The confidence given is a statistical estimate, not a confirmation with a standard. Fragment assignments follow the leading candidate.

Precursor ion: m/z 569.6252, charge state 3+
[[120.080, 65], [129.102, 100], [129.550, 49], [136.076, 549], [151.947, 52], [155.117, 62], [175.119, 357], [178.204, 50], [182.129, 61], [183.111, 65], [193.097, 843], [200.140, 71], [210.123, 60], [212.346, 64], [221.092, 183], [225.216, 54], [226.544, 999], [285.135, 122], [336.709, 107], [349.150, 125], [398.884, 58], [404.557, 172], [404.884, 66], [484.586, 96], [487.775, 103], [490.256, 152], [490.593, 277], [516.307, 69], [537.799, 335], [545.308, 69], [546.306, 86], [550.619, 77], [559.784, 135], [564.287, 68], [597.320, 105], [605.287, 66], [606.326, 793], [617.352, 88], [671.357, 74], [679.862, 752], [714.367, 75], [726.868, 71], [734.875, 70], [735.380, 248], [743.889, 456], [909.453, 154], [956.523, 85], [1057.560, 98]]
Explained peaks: imm. F (120.080); imm. Y (136.076); y1 (175.119); a2 (193.097); b2 (221.092); internal FH (285.135); y5++ (336.709); b3 (349.150); y4 (516.307); y9++ (537.799); y13+++ (550.619); y10-H2O++ (597.320); y10++ (606.326); y11-NH3++ (671.357); y11++ (679.862); y12-H2O++ (734.875); y12-NH3++ (735.380); y12++ (743.889); y8-NH3 (956.523); y9-NH3 (1057.560)
Matches:
- GYQFHTTAEREIVR [0.99]
Mods: none
Precursor mass error: +0.1 ppm
Matched intensity: 62%
Order not shown by the fragments: T6-E9, E11-V13

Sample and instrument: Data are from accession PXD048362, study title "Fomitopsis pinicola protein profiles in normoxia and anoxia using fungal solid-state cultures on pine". organism=Fomitopsis pinicola. The digestion used trypsin. Instrument = Orbitrap Exploris 480.